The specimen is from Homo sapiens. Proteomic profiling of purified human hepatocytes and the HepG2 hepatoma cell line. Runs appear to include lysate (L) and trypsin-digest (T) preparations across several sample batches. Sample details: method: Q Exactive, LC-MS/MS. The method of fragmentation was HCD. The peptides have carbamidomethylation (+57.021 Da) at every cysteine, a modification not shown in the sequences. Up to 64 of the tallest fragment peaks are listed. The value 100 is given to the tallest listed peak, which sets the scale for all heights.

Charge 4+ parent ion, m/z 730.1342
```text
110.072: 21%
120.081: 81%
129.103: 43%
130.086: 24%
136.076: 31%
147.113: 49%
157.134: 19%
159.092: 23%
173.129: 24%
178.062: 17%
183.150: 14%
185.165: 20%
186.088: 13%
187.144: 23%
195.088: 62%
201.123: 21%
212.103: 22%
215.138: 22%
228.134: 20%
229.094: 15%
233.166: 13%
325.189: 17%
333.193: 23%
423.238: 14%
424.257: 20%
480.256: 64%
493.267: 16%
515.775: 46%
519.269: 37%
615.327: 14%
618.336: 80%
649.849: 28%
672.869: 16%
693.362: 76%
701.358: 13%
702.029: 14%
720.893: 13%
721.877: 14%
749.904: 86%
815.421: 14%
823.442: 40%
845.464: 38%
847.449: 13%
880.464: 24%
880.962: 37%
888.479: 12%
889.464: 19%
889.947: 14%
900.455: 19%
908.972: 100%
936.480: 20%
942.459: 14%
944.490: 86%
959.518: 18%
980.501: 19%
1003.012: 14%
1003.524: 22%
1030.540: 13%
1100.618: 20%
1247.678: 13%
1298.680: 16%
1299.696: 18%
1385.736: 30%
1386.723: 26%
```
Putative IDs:
* GHPNIVINNAAGNFISPTERLSPNAWK (confidence 0.99)
Formula: C130H201N39O38
Theoretical neutral mass: 2916.4995 Da
Precursor error: +2.8 ppm
Bonds covered: 15 of 26
Source protein: 2,4-dienoyl-CoA reductase [(3E)-enoyl-CoA-producing], mitochondrial (DECR1, Q16698)
Protein positions: 136-162
Protein's organism: Homo sapiens
Precursor neutral mass: 2916.508 Da
Order not fixed by the main ion series: G1-H2, P3-I5, I7-N8, P17-S22, P23-A25
Interpreted peaks:
y(16)++	908.972
y(17)++	944.490
y(13)++	749.904
imm. F	120.081
b(6)+	618.336
y(12)++	693.362
b(9)++	480.256
b(2)+	195.088
y(1)+	147.113
b(10)++	515.775
y(1)-H2O+	129.103
y(14)++	823.442
b(8)+	845.464
b(5)+	519.269
y(15)++ isotope	880.962
y(12)+	1385.736
y(11)++	649.849
y(15)++	880.464
y(1)-NH3+	130.086
internal IS-CO	173.129
imm. W	159.092
y(2)+	333.193
internal PN	212.103
imm. H	110.072
internal IS	201.123
internal NI	228.134
internal PNIV	424.257
b(18)-H2O++	900.455
b(9)+	959.518
internal PNI	325.189
y(11)+	1298.680
internal NN	229.094
b(8)++	423.238
y(5)+	615.327
b(14)-H2O++	701.358
b(10)+	1030.540
internal NA	186.088
y(23)-H2O++	1247.678